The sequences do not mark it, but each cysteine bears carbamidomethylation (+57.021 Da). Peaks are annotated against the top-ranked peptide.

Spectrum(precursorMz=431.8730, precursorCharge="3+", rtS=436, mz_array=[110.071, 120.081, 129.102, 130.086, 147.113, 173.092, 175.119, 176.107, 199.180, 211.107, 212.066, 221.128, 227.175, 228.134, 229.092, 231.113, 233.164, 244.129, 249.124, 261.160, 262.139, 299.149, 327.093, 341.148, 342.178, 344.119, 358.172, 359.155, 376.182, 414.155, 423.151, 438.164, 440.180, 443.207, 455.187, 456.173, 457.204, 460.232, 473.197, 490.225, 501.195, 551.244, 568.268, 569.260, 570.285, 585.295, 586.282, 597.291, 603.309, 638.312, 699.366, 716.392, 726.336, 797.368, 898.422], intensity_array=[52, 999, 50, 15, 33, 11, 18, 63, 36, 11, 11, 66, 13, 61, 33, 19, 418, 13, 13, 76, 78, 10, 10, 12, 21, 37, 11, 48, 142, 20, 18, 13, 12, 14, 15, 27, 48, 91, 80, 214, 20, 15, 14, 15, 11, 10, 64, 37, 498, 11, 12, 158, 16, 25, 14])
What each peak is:
- Imm-H, 110.07
- Imm-F, 120.08
- y(1), 175.12
- a(2), 221.13
- b(2)-H2O, 231.11
- b(2), 249.12
- y(5)++, 299.15
- y(4)-NH3, 443.21
- y(4), 460.23
- b(10)-H2O++, 551.24
- b(5), 568.27
- y(5), 597.29
- y(6), 726.34
- y(7), 797.37
- y(8), 898.42
Possible identities:
#1 FTFTAEHPGMR, 99%
PTMs: none
Elemental formula: C58H84N16O16S
Calculated monoisotopic mass: 1292.5972 Da
Matched intensity: 36%

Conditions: Protease for the digest: trypsin. Run on Orbitrap Fusion Lumos.